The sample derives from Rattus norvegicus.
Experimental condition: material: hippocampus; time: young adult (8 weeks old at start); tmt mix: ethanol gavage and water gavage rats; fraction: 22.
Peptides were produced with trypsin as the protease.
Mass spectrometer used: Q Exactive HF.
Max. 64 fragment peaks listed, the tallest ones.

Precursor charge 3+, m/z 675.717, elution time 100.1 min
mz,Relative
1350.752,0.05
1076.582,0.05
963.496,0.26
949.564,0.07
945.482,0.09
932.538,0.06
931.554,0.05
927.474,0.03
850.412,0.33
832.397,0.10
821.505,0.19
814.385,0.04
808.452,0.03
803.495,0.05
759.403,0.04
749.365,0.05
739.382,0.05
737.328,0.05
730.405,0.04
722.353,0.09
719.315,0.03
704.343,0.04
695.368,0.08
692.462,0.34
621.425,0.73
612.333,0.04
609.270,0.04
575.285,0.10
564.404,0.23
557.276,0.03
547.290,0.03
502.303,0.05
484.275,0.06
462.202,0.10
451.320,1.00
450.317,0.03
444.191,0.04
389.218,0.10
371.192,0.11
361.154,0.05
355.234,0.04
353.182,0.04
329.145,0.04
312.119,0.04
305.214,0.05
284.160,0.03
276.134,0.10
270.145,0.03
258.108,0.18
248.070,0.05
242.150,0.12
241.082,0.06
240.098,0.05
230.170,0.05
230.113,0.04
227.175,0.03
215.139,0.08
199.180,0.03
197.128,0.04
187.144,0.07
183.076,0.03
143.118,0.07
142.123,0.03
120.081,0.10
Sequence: ITSC[Carbamidomethyl]IFQLLQEAGIK[TMTpro], probability 99%
Mods: carbamidomethylation on C4 and a TMTpro tag on K15
Formula: C85[13C]7H154N20[15N]2O26S
Theoretical neutral mass: 2024.1301 Da
Share of listed intensity explained: 86%
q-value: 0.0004
Order not fixed by the main ion series: I1-T2, S3-C4
Matched peaks:
immonium F 120.081
a2 187.144
b2-H2O 197.128
internal LL-CO 199.180
b2 215.139
internal LL 227.175
internal QE-CO 230.113
internal QE-H2O 240.098
internal QL 242.150
internal SC[Carbamidomethyl] 248.070
internal QE 258.108
internal FQ 276.134
b3-H2O 284.160
tag ion 305.214
internal QEA 329.145
internal LQE-H2O 353.182
internal QLL 355.234
internal SC[Carbamidomethyl]I 361.154
internal LQE 371.192
internal IFQ 389.218
b4-H2O 444.191
y1 451.320
b4 462.202
internal LLQE 484.275
internal IFQL 502.303
a5 547.290
b5-H2O 557.276
y2 564.404
b5 575.285
y3 621.425
y4 692.462
b6-H2O 704.343
b6 722.353
y5-H2O 803.495
y5 821.505
b7-H2O 832.397
b7 850.412
y6-H2O 931.554
y6-NH3 932.538
b8-H2O 945.482
y6 949.564
b8 963.496
b9 1076.582